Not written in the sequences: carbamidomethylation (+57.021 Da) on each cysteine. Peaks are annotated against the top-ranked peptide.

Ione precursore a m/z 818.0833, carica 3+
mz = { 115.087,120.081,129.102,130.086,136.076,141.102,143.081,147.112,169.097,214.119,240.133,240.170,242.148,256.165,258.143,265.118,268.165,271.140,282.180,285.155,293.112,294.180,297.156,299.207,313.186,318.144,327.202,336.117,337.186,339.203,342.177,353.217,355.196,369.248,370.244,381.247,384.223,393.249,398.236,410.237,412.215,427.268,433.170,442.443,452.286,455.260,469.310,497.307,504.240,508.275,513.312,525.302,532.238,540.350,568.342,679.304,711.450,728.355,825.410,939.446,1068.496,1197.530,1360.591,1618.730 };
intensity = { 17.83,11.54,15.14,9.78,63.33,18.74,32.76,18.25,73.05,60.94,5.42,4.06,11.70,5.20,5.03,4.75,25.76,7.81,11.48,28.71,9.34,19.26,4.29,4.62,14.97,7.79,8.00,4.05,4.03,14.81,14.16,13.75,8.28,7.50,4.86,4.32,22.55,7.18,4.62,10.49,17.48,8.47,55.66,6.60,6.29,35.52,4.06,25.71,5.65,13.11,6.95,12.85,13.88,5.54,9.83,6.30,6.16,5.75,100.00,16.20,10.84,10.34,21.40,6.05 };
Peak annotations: 115.087 -> a2; 120.081 -> Imm-F; 129.102 -> y1-H2O; 130.086 -> y1-NH3; 136.076 -> Imm-Y; 141.102 -> int PA-CO; 143.081 -> b2; 147.112 -> y1; 169.097 -> int PA; 214.119 -> b3; 240.133 -> int AVS-H2O; 242.148 -> int ALG; 256.165 -> int AAL; 258.143 -> int AVS; 265.118 -> int YE-CO; 268.165 -> int GIP; 282.180 -> int IPA; 285.155 -> b4; 293.112 -> int YE; 294.180 -> y2; 313.186 -> int AALG; 318.144 -> int PGY; 327.202 -> int AAAL; 336.117 -> int GYD; 339.203 -> int GIPA; 355.196 -> int PAVS; 370.244 -> a5; 381.247 -> int LGIP; 393.249 -> y3; 398.236 -> b5; 412.215 -> int PAVSG; 427.268 -> a6; 433.170 -> int PGYD; 455.260 -> b6; 508.275 -> y4; 525.302 -> int PAVSGL; 532.238 -> int PGYDV; 540.350 -> a7; 568.342 -> b7; 679.304 -> int PGYDVF; 728.355 -> y6; 825.410 -> y7; 939.446 -> y8; 1068.496 -> y9; 1197.530 -> y10; 1360.591 -> y11
Peptide: AAAALGIPAVSGLYEENPGYDVFK
Confidence: secure
Molecular formula: C113H170N26O35; Error: -1.7 ppm; Intensity explained: 84%; Backbone bonds with an ion: 16 of 23; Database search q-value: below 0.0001; Precursor neutral mass: 2451.228 Da; Order not fixed by the main ion series: P8-L13, G19-Y20

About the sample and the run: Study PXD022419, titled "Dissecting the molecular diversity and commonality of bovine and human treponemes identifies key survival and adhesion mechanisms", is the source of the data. Sample details: material: cell pellet. The protease used was trypsin. For these measurements the instrument was Q Exactive.